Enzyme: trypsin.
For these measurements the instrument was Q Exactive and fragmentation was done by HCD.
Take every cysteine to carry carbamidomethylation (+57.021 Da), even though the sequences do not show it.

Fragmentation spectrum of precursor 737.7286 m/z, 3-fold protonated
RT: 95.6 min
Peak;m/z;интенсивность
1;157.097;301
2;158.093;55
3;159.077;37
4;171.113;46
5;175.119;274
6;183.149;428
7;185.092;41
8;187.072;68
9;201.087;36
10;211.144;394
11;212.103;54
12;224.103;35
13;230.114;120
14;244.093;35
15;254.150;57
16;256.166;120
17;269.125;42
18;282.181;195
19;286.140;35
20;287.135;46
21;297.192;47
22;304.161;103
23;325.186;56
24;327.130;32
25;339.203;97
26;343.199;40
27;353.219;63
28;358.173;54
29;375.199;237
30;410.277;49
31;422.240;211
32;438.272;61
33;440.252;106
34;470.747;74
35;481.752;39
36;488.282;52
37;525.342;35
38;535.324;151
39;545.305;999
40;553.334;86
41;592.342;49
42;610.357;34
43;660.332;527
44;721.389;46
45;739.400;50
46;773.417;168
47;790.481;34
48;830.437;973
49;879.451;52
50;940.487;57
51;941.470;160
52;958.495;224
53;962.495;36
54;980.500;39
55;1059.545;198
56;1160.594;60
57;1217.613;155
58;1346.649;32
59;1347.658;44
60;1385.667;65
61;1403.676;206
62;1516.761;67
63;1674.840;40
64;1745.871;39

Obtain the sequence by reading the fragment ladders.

The precursor at m/z 737.7286 with charge 3+ has a neutral mass of 2210.164 Da.

y ions: C-terminus first, starting mass water plus a proton (19.018):
y1 175.119: +156.101 = R
y2 304.161: +129.042 = E
y3 375.199: +71.038 = A
y4 488.282: +113.083 = L/I
y5 545.305: +57.023 = G
y6 660.332: +115.027 = D
y7 773.417: +113.085 = L/I
y8 830.437: +57.020 = G
y9 958.495: +128.058 = Q
y10 1059.545: +101.050 = T
y11 1160.594: +101.049 = T
y12 1217.613: +57.019 = G
y13 1346.649: +129.036 = E
y14 1403.676: +57.027 = G
y15 1516.761: +113.085 = L/I
y17 1674.840: +158.079 = a gap, perhaps A + S, or G + T
y18 1745.871: +71.031 = A
Gap from the last y ion to MH+: 465.30 = a stretch that the mass alone does not identify

From the N-terminus, the b series, with one proton (1.007) as its origin:
b? 157.097: +156.090 = a gap, perhaps R, or G + V
b? 256.166: +99.069 = V
b? 353.219: +97.053 = P

Joining the ladders at b 353.219 and y 1745.871: 113.09 = L/I

Sequence with mass gaps: <gap 156.090>VPLA<gap 158.079>LGEGTTQGLDGLAER. Leu and Ile weigh the same, so both are written L.

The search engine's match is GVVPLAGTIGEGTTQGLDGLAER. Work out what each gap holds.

The gap of 156.090 is GV, calculated 156.090.
The gap of 158.079 is GT, calculated 158.069.
The whole peptide comes to 2210.154 Da, against 2210.164 measured.

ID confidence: firm
Assigned peaks: 175.12 (y1), 304.16 (y2), 375.20 (y3), 488.28 (y4), 545.31 (y5), 660.33 (y6), 773.42 (y7), 830.44 (y8), 958.50 (y9), 1059.55 (y10), 1160.59 (y11), 1217.61 (y12), 1346.65 (y13), 1403.68 (y14), 1516.76 (y15), 1674.84 (y17), 1745.87 (y18), 157.10 (b2), 256.17 (b3), 353.22 (b4), 158.09 (y1-NH3), 287.14 (y2-NH3), 358.17 (y3-NH3), 940.49 (y9-H2O), 941.47 (y9-NH3), 470.75 (y9-H2O 2+), 1385.67 (y14-H2O), 790.48 (b9-H2O), 159.08 (GT internal), 171.11 (IG internal), 183.15 (PL-CO internal), 187.07 (GE internal), 201.09 (AE internal), 211.14 (PL internal), 212.10 (TQ-H2O internal), 230.11 (TQ internal), 244.09 (GEG internal), 282.18 (PLA internal), 286.14 (GLD internal), 339.20 (PLAG internal), 343.20 (LAGT internal), 440.25 (PLAGT internal), 553.33 (PLAGTI internal), 1347.66 (y13 iso1)